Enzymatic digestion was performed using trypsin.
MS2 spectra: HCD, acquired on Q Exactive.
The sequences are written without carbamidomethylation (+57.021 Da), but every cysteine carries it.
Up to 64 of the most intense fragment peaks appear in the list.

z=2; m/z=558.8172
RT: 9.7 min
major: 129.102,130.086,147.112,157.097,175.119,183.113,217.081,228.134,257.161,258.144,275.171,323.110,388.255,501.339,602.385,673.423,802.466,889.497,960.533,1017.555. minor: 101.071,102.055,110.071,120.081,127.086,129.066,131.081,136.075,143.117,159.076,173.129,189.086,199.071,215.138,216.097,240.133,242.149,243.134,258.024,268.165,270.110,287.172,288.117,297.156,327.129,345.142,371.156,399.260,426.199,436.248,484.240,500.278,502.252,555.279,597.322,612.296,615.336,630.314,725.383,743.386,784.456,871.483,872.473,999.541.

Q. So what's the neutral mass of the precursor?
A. The value is 1115.620 Da, the product of (m/z − 1.00728) and 2.

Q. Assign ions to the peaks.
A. 101.071 immonium Q; 102.055 immonium E; 129.066 int GA; 129.102 a2; 130.086 y1-17; 131.081 int AS-28; 147.112 y1; 157.097 b2; 159.076 int AS; 189.086 int SE-28; 199.071 int SE-18; 215.138 int TL; 216.097 int GAS; 217.081 int SE; 228.134 b3; 242.149 int LQ; 257.161 y2-18; 258.144 y2-17; 270.110 int ASE-18; 275.171 y2; 288.117 int ASE; 297.156 b4-18; 345.142 int GASE; 388.255 y3; 399.260 int ATLL; 426.199 b5-18; 436.248 y8-18^2; 500.278 y10-18^2; 501.339 y4; 602.385 y5; 673.423 y6; 784.456 y7-18; 802.466 y7; 871.483 y8-18; 872.473 y8-17; 889.497 y8; 960.533 y9; 999.541 y10-18; 1017.555 y10

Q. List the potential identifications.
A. VGASEATLLQK, probability 99%

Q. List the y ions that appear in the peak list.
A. y1, y2, y3, y4, y5, y6, y7, y8, y9 and y10.

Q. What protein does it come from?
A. Large ribosomal subunit protein uL10 (rplp0, P22685, Dictyostelium discoideum), residues 166 to 176.